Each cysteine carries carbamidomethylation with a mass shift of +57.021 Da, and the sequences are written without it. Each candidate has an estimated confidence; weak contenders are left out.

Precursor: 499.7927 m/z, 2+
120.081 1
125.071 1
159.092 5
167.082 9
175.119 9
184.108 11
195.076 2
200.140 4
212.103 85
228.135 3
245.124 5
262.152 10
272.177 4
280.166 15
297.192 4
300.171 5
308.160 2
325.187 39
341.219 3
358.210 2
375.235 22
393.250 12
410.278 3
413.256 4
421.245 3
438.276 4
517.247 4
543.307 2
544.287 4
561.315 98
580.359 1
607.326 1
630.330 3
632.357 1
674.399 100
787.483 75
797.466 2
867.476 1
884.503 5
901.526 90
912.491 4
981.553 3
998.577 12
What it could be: {"PNILWISR": "99%"}
Chemical formula: C47H75N13O11; Precursor mass error: -0.1 ppm; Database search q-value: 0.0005; Residues whose order the peaks leave open: none
Ion assignments:
120.081 1 unassigned
125.071 1 unassigned
159.092 5 imm(W)
167.082 9 unassigned
175.119 9 y1
184.108 11 a2
195.076 2 b2-17
200.140 4 int NI-28
212.103 85 b2
228.135 3 int NI
245.124 5 y2-17
262.152 10 y2
272.177 4 int LW-28
280.166 15 unassigned
297.192 4 a3
300.171 5 int LW
308.160 2 b3-17
325.187 39 b3
341.219 3 int NIL
358.210 2 y3-17
375.235 22 y3
393.250 12 unassigned
410.278 3 a4
413.256 4 int ILW
421.245 3 b4-17
438.276 4 b4
517.247 4 unassigned
543.307 2 y4-18
544.287 4 y4-17
561.315 98 y4
580.359 1 unassigned
607.326 1 b5-17
630.330 3 unassigned
632.357 1 unassigned
674.399 100 y5
787.483 75 y6
797.466 2 unassigned
867.476 1 unassigned
884.503 5 y7-17
901.526 90 y7
912.491 4 unassigned
981.553 3 unassigned
998.577 12 precursor

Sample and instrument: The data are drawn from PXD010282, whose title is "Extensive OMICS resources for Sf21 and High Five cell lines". The study covers Spodoptera frugiperda and Trichoplusia ni. Sample conditions: strain: High Five; material: cells; extract: tryptic peptides, high pH reversed-phase prefractionated; method: MaxQuant Andromeda peak list, HCD FTMS. The peptides come from proteins digested with trypsin. Processing: isotope clusters collapsed and converted to charge 1; other peaks left as measured.